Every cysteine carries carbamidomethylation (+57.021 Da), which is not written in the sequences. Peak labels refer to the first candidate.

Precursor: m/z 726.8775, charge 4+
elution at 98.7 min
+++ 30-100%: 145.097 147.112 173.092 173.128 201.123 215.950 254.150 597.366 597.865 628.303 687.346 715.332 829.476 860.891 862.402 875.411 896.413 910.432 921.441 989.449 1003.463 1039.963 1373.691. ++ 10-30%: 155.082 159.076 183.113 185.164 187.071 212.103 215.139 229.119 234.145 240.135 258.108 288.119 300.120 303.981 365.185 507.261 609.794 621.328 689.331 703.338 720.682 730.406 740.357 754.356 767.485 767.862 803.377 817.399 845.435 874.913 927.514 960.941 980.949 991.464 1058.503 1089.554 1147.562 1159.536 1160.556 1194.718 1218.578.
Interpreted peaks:
- 147.112: y1 +K
- 597.366: y5
- 767.485: y7 +GL
- 927.514: y8 +C
- 1373.691: y12
- 687.346: y12++
- 173.092: b2 +AT
- 155.082: b2-H2O
- 254.150: b3-H2O
- 145.097: a2
- 300.120: internal-PSD
What it could be: {"ATVLDLSCN(deam)KLTTLPSDFCGLTHLVK": "toss-up, 40%"}
Measured neutral mass: 2903.481 Da

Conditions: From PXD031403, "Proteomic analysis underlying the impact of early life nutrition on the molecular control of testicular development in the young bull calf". Species sampled: Bos taurus. Conditions of this sample: material: testes parenchyma. The protein sample was treated with trypsin for digestion. Which instrument and fragmentation? Q Exactive and HCD.